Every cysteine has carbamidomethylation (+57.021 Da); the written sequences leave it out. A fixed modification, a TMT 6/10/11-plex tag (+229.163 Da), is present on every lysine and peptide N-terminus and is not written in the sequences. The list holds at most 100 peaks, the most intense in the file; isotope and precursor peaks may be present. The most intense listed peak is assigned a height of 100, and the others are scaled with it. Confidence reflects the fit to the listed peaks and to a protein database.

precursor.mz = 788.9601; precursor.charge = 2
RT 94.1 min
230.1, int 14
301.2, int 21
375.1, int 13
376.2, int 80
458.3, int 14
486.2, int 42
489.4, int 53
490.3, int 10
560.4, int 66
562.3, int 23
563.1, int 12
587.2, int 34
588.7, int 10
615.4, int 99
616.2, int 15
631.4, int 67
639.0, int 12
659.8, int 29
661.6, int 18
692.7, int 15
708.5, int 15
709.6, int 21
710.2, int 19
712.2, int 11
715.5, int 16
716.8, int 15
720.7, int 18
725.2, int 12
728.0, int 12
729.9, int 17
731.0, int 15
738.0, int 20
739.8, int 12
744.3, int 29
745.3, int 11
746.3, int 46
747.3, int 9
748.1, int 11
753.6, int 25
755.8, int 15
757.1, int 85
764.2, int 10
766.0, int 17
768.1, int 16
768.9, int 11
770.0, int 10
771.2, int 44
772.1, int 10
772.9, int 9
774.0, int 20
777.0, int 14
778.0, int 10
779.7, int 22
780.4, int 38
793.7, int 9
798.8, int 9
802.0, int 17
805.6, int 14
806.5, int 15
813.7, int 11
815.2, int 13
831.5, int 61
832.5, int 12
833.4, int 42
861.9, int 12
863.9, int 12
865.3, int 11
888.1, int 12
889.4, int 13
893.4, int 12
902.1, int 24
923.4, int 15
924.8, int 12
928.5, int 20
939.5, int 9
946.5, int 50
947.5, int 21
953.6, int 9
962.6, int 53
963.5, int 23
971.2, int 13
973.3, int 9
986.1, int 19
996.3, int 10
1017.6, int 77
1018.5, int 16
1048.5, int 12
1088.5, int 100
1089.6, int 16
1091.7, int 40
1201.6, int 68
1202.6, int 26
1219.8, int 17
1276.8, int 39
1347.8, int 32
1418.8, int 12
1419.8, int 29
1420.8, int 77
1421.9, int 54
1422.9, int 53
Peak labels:
* 376.2 = y1 +K
* 489.4 = y2 +L
* 560.4 = y3 +A
* 631.4 = y4 +A
* 831.5 = y6 +SL
* 962.6 = y7 +M
* 1091.7 = y8 +E
* 1219.8 = y9 +Q
* 1276.8 = y10 +G
* 639.0 = y10++
* 301.2 = b1 +A
* 486.2 = b3 +GQ
* 615.4 = b4 +E
* 746.3 = b5 +M
* 833.4 = b6 +S
* 946.5 = b7 +L
* 1017.6 = b8 +A
* 1088.5 = b9 +A
* 1201.6 = b10 +L
* 928.5 = b7-H2O
* 458.3 = a3
* 490.3 = y2 isotope
* 616.2 = b4 isotope
* 747.3 = b5 isotope
* 832.5 = y6 isotope
* 947.5 = b7 isotope
* 963.5 = y7 isotope
* 1018.5 = b8 isotope
* 1089.6 = b9 isotope
* 1202.6 = b10 isotope
Call: AGQEMSLAALK (99%)
PTMs: only the fixed ones
Precursor error: -0.2 ppm
Bond coverage: 10 of 10
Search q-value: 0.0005
Precursor neutral mass: 1575.906 Da
Residues the ladder does not order: none

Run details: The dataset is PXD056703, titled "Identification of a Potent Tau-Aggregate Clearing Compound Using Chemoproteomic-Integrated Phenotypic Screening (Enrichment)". Organism(s): Homo sapiens. Conditions of this sample: strain: SH-SY5Y; material: cell lysate; extract: streptavidin enrichment of probe-labelled proteins. The peptides come from proteins digested with trypsin. Acquisition: CID on Orbitrap Fusion Lumos. Expect fragment mass errors of up to 0.5 m/z.